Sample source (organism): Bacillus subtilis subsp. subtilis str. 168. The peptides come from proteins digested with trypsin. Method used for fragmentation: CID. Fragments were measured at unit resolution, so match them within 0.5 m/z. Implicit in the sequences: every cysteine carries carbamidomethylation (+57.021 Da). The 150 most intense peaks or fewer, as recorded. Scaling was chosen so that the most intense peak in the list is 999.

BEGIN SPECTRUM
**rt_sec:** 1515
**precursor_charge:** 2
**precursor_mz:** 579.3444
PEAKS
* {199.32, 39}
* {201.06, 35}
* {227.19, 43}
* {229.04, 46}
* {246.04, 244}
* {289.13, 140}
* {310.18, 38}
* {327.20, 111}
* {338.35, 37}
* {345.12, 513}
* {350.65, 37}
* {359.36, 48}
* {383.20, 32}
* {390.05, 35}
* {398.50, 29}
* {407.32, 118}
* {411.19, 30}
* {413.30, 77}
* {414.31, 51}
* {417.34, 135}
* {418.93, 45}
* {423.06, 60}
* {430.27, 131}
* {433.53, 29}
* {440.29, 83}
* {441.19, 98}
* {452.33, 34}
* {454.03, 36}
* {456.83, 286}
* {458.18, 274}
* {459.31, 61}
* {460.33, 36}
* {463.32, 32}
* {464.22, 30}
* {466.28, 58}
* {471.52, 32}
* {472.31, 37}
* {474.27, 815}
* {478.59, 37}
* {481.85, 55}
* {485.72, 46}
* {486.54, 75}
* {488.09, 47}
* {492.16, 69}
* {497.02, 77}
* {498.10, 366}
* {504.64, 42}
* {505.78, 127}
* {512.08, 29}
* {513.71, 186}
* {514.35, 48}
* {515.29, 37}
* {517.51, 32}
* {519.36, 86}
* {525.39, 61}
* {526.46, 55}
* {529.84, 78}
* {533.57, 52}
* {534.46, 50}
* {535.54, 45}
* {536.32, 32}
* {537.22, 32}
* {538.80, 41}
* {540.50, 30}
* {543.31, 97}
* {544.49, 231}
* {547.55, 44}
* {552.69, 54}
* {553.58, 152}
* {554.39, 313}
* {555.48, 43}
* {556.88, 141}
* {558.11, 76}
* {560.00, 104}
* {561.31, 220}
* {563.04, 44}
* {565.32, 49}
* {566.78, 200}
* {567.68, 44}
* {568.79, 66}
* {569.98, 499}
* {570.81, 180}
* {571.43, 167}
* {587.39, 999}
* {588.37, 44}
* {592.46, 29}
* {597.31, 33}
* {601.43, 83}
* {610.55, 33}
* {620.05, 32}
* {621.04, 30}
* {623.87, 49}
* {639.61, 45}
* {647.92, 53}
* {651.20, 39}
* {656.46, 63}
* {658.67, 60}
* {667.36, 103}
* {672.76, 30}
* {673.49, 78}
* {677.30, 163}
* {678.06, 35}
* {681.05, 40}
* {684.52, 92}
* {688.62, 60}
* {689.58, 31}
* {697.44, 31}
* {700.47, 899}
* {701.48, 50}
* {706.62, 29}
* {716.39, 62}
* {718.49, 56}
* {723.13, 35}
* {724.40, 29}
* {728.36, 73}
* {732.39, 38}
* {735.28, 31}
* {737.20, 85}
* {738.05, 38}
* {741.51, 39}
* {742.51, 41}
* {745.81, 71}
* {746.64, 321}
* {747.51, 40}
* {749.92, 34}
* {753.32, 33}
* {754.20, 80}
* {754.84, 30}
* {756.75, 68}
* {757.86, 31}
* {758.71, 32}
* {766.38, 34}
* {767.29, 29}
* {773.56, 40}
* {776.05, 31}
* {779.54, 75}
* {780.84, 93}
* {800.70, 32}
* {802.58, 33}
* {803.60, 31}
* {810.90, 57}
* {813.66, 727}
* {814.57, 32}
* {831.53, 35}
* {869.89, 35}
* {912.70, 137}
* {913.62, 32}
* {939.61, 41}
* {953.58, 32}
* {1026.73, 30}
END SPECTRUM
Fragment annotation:
ion	m/z
y3	289.13
y4	417.34
y5	474.27
y6	587.39
y7	700.47
y8	813.66
y8 2+	407.32
y9	912.70
y9 2+	456.83
y10	1026.73
b2	246.04
b3	345.12
b4	458.18
b5	571.43
b6	684.52
b7	741.51
b2-NH3	229.04
b3-H2O	327.20
b4-H2O	440.29
b4-NH3	441.19
b5-NH3	554.39
b6-NH3	667.36
a4	430.27
p-H2O 2+	569.98
b4 iso1	459.31
b5-NH3 iso1	555.48
y6 iso1	588.37
y7 iso1	701.48
y8 iso1	814.57
y9 iso1	913.62
Proposed peptide: MNVLIIGKGGR
Probability correct: 0.99
Next best: none in contention
PTMs: none; Molecular formula: C50H92N16O13S; Precursor mass error: -0.7 ppm; Explained intensity: 50%; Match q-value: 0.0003; Taxon: Bacillus subtilis; Precursor neutral mass: 1156.674 Da